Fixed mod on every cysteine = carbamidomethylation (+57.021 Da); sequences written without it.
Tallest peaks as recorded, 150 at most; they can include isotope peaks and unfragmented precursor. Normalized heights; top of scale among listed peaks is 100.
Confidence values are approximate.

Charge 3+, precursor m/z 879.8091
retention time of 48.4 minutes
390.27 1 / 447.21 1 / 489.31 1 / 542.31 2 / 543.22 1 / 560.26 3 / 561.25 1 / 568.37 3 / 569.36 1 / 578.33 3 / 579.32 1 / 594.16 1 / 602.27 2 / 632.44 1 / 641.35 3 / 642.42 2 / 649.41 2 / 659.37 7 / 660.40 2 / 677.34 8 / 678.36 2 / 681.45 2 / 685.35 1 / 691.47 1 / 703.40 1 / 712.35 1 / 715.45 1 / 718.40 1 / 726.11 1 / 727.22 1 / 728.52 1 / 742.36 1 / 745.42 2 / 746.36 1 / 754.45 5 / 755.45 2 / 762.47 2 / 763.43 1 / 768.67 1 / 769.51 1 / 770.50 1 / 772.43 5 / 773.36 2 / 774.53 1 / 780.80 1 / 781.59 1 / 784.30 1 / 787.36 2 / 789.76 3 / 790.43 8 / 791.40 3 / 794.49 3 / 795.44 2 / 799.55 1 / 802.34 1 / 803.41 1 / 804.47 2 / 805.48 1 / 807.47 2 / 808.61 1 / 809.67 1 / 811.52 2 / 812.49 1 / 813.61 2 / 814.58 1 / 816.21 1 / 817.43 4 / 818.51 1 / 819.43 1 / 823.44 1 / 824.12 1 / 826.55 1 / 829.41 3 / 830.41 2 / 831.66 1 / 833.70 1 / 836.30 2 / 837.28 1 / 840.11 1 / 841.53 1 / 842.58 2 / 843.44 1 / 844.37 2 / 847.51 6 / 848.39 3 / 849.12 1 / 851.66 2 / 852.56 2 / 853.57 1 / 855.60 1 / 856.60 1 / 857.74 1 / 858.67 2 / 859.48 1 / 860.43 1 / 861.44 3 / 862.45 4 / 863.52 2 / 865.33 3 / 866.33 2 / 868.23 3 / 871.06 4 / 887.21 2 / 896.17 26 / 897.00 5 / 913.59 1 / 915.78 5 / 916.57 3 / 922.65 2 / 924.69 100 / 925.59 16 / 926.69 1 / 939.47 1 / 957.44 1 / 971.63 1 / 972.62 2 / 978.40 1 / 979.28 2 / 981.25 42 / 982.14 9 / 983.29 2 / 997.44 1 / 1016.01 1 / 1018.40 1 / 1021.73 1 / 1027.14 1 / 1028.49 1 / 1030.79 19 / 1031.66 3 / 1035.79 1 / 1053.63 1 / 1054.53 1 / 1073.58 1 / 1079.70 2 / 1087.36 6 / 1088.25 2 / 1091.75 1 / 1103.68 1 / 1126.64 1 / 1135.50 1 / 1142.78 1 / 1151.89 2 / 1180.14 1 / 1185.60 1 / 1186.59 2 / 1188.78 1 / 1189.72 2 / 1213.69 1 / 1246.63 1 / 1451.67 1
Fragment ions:
560.26 → b5-18
561.25 → b5-18+i
568.37 → y5
569.36 → y5+i
578.33 → b5
579.32 → b5+i
659.37 → b6-18
660.40 → b6-18+i
677.34 → b6
678.36 → b6+i
772.43 → b7-18
773.36 → b7-18+i
790.43 → b7
791.40 → b7+i
794.49 → y7
795.44 → y7+i
829.41 → b8-18
830.41 → b8-18+i
896.17 → y16^2
922.65 → b17^2
924.69 → y17^2
981.25 → y18^2
1030.79 → y19^2
1087.36 → y20^2
1189.72 → b22^2
Proposed peptide: STFELVLGPDQHAYTLALLGNHLK
Match confidence: secure, 99%
Mods: none | Chemical formula: C121H189N31O35 | Calculated monoisotopic mass: 2636.3962 Da | Precursor error: +3.5 ppm | Cleavages seen: 8 of 23 | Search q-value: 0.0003 | Cleavage: one end was not made by the enzyme

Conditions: Sample details: run type: standard; material: synthetic tryptic peptide pool. Acquired on Orbitrap Fusion ETD with CID. MS2 resolution: low (0.5 m/z tolerance). No biological sample was used; the peptides were synthesised.